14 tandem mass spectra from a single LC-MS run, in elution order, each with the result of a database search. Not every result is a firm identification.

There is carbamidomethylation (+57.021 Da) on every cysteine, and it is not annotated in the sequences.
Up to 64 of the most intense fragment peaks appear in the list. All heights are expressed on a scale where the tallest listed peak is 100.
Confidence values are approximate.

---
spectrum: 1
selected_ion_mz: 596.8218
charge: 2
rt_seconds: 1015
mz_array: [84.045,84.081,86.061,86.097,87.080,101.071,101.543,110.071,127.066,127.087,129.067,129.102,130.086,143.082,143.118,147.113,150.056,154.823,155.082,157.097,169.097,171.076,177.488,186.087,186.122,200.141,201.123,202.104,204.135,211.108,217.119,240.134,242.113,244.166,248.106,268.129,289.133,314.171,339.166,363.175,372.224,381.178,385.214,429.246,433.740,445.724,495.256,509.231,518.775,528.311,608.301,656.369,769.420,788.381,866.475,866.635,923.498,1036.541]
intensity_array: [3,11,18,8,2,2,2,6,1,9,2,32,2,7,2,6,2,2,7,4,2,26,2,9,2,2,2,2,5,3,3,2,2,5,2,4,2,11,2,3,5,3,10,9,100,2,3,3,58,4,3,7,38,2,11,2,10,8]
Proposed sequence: no peptide assigned

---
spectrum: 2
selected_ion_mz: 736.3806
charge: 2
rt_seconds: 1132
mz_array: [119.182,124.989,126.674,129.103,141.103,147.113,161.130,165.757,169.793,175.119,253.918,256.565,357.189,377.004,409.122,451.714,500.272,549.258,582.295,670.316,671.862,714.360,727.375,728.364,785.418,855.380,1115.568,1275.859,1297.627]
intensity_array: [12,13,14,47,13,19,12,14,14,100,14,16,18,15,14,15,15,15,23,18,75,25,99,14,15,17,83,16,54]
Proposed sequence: EARPSENAILTDR
Confidence in the match: 85%
Lower-ranked matches: anything else (15%)
Monoisotopic mass: 1470.7427 Da | Intensity explained: 57%
Fragment assignments:
175.119 y_1
727.375 p-H2O^2+
1115.568 y_10
671.862 y_12^2+
1297.627 b_12
357.189 b_3
670.316 b_6
785.418 y_7-NH3

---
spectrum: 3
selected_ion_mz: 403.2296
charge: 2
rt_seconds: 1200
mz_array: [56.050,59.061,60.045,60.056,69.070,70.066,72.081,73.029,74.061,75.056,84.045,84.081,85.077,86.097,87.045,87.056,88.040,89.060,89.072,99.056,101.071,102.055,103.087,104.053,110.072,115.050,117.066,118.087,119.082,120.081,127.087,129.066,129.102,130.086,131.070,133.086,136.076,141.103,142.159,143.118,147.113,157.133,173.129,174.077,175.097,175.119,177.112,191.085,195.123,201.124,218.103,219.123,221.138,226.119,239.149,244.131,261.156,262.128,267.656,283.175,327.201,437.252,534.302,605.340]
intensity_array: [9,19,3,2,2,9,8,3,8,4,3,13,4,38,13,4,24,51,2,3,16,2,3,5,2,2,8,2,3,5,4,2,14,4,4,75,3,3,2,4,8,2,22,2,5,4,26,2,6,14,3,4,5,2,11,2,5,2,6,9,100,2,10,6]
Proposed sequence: no confident match

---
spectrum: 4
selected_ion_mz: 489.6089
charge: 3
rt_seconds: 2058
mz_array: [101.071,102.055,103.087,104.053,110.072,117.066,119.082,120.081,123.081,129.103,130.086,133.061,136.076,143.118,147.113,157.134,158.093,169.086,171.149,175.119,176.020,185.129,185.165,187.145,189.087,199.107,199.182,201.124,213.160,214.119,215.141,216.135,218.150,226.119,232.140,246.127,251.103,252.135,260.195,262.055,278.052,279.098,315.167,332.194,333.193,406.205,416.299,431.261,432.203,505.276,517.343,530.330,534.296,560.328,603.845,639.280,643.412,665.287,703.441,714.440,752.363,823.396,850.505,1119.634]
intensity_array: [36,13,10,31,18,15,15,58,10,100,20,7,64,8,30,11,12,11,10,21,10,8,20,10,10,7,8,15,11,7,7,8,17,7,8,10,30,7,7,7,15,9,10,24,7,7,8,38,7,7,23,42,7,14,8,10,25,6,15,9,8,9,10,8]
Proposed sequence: YPSPTAFSVTLKR
Confidence in the match: 75%
Lower-ranked matches: anything else (25%)
Fragment assignments:
136.076 imm(Y)
120.081 imm(F)
517.343 y_4
175.119 y_1
703.441 y_6
560.328 y_10^2+
158.093 y_1-NH3
850.505 y_7
603.845 y_11^2+
416.299 y_3
1119.634 y_10

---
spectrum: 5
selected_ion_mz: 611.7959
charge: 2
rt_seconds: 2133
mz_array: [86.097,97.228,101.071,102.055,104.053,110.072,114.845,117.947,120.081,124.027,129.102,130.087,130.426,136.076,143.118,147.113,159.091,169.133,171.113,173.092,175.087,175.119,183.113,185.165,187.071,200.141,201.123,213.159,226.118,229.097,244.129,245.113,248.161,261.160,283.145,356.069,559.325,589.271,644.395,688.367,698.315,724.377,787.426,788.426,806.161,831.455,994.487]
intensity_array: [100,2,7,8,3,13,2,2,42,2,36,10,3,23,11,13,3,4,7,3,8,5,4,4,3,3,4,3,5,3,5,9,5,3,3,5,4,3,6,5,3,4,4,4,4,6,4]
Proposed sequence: unknown

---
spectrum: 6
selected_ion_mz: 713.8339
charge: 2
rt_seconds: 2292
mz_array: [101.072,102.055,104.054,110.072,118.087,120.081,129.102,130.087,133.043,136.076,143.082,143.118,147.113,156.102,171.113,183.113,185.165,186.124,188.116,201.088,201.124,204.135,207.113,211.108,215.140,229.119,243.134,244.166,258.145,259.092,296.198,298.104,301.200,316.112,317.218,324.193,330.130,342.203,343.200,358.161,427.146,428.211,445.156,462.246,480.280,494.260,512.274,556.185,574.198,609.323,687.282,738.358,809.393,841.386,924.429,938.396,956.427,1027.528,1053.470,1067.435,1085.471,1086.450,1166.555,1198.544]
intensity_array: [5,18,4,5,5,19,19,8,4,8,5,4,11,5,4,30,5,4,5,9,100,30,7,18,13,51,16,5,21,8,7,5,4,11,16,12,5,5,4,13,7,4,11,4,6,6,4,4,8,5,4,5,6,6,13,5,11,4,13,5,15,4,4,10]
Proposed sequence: unidentified

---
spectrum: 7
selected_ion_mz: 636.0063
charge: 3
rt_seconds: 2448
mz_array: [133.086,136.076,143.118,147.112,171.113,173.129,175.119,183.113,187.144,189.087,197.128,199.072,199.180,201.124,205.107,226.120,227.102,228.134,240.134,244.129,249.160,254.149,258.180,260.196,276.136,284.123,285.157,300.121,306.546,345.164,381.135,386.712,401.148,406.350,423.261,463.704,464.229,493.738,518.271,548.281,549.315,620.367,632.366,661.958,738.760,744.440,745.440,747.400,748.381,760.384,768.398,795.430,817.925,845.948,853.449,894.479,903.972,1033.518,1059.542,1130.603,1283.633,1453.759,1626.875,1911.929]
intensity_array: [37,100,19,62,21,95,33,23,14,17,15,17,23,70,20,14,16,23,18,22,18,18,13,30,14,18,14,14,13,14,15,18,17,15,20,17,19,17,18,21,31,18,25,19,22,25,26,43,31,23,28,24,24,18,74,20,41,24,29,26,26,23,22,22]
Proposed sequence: VTAVNGPHATLAYMGYLK
Confidence in the match: 85%
Lower-ranked matches: anything else (15%)
Monoisotopic mass: 1904.9819 Da | Intensity explained: 39%
Fragment assignments:
136.076 imm(Y)
173.129 a_2
853.449 y_16^2+
201.124 b_2
147.112 y_1
903.972 y_17^2+
260.196 y_2
1059.542 y_9
768.398 y_14^2+
1130.603 y_10
817.925 y_15^2+
183.113 b_2-H2O
423.261 y_3
254.149 b_3-H2O
285.157 int. AVN

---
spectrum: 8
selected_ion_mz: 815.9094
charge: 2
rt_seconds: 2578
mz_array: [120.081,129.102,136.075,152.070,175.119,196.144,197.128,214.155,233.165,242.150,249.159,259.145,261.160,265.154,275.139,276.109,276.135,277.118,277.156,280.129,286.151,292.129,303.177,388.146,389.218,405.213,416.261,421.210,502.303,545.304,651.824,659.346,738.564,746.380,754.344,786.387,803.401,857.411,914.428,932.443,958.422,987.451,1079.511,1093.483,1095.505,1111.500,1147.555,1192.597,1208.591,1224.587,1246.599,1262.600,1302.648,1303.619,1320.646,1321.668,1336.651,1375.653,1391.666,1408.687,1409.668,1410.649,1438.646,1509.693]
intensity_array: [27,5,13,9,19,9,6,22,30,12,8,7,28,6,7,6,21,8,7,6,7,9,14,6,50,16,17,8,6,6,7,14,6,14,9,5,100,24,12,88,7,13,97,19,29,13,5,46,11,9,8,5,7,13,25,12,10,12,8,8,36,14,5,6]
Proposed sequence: unidentified

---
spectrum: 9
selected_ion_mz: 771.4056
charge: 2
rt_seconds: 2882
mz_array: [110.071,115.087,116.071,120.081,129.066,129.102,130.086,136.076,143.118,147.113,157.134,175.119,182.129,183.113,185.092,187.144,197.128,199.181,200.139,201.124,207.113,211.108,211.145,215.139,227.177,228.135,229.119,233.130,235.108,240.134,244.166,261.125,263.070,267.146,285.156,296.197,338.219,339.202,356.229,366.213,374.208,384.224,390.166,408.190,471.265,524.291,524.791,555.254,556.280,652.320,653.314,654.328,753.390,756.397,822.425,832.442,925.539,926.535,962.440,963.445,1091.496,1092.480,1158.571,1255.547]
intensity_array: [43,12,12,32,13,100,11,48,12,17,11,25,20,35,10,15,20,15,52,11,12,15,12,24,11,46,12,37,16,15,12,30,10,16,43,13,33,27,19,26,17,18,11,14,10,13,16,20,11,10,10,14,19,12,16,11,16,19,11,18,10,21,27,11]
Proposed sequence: unknown

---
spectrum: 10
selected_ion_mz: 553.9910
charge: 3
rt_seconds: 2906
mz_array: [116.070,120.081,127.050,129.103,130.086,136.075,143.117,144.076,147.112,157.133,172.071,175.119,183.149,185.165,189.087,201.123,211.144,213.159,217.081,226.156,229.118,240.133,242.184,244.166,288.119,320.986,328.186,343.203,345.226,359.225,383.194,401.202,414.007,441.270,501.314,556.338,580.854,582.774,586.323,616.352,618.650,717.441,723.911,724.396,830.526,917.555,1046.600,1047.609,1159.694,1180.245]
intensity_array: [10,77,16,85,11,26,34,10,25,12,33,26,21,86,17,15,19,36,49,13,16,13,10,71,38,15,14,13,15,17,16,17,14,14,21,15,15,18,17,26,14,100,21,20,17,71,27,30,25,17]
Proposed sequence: none found

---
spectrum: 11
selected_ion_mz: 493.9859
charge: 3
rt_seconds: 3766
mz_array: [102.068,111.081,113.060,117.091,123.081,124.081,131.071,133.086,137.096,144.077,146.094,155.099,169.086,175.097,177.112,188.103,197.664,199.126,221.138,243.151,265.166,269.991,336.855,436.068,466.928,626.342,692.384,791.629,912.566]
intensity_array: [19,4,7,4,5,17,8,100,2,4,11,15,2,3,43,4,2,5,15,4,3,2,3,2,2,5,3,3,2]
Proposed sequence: not identified

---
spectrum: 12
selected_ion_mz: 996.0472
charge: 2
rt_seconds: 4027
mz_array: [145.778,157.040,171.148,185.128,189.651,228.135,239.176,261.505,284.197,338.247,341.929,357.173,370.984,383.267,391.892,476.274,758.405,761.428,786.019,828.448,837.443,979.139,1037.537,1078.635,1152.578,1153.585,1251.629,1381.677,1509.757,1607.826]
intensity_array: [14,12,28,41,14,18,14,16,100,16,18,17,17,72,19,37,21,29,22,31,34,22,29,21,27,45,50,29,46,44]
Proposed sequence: unknown

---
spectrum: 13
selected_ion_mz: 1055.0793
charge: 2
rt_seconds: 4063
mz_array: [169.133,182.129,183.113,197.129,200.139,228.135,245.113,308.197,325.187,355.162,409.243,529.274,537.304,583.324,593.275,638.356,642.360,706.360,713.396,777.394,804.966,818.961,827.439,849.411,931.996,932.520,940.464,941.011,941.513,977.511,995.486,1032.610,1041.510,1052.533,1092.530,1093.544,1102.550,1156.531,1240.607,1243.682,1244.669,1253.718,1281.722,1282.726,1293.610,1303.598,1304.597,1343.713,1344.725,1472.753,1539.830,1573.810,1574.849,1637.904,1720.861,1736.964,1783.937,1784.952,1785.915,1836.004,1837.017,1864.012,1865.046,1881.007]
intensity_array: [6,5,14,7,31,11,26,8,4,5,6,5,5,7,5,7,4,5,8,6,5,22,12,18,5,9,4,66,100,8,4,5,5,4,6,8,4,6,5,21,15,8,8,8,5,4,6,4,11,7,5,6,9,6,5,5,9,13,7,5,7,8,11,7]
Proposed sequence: unknown

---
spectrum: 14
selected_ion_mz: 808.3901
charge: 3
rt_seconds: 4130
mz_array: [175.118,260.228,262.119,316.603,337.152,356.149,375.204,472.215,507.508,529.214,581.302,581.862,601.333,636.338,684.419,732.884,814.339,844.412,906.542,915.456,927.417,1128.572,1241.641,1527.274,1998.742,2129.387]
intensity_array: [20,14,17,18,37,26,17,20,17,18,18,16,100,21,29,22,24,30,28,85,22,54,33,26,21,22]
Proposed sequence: TSDFTFDLPEELIAQDPLTDR
Confidence in the match: 90%
Lower-ranked matches: none close
Monoisotopic mass: 2422.1540 Da | Intensity explained: 41%
Fragment assignments:
601.333 y_5
915.456 y_8
844.412 y_7
356.149 int. PEE
814.339 b_7
927.417 b_8
175.118 y_1

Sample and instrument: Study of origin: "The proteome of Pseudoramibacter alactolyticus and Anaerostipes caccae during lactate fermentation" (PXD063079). Species listed for the study: Anaerostipes caccae and Pseudoramibacter alactolyticus. The sample: material: cells; time: mid-exponential phase. Digestion: trypsin. Instrument: Q Exactive, HCD.